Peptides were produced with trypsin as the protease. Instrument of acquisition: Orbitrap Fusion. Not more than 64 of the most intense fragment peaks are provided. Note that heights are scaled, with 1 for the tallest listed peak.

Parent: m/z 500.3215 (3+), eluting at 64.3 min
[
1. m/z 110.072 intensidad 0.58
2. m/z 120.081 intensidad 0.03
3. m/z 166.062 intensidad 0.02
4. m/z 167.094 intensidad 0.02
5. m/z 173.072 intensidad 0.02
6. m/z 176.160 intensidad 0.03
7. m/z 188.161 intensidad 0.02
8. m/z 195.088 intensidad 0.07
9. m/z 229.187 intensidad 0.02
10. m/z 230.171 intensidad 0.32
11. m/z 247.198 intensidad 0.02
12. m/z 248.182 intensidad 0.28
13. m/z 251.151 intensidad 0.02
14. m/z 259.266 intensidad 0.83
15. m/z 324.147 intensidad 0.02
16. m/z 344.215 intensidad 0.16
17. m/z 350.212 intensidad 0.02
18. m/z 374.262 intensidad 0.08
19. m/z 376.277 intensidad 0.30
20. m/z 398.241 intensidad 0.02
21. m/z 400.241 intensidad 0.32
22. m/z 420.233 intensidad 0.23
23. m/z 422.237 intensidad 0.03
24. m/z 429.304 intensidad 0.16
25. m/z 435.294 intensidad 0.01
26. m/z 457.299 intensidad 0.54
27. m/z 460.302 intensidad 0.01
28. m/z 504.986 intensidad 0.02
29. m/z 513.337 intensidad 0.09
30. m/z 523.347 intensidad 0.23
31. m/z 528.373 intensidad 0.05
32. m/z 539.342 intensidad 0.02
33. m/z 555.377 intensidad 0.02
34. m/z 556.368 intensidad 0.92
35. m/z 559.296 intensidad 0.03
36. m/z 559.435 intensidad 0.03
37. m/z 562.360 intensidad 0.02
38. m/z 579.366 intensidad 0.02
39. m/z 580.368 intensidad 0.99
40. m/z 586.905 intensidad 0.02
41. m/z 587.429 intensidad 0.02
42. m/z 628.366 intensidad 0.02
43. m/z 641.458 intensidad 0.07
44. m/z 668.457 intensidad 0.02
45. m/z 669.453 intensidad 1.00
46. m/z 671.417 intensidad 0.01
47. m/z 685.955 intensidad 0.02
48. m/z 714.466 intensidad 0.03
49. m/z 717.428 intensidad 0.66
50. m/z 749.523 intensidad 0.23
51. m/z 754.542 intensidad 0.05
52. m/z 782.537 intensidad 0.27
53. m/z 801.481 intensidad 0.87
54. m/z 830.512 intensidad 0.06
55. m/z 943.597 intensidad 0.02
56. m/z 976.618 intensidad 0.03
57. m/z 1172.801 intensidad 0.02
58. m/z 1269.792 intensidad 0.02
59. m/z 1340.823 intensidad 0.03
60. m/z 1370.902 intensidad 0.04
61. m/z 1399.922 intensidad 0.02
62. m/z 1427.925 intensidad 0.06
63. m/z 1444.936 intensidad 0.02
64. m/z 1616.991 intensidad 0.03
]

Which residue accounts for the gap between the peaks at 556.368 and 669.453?
Observed difference: 113.085. Matching residue: leucine or isoleucine (L/I). Residue mass: 113.084.

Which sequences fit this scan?
(tmt)-NIVLIHGFK(tmt) [near certain]

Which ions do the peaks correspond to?
110.072 (imm H) | 120.081 (imm F) | 167.094 (int. HG-CO) | 195.088 (int. HG) | 230.171 (whole tag) | 251.151 (int. IH) | 344.215 (b1) | 376.277 (y1) | 429.304 (a2) | 457.299 (b2) | 460.302 (b6²⁺) | 523.347 (y2) | 528.373 (a3) | 539.342 (b3-NH3) | 556.368 (b3) | 562.360 (y3-H2O) | 580.368 (y3) | 641.458 (a4) | 669.453 (b4) | 717.428 (y4) | 754.542 (a5) | 782.537 (b5) | 830.512 (y5) | 943.597 (y6) | 976.618 (b7)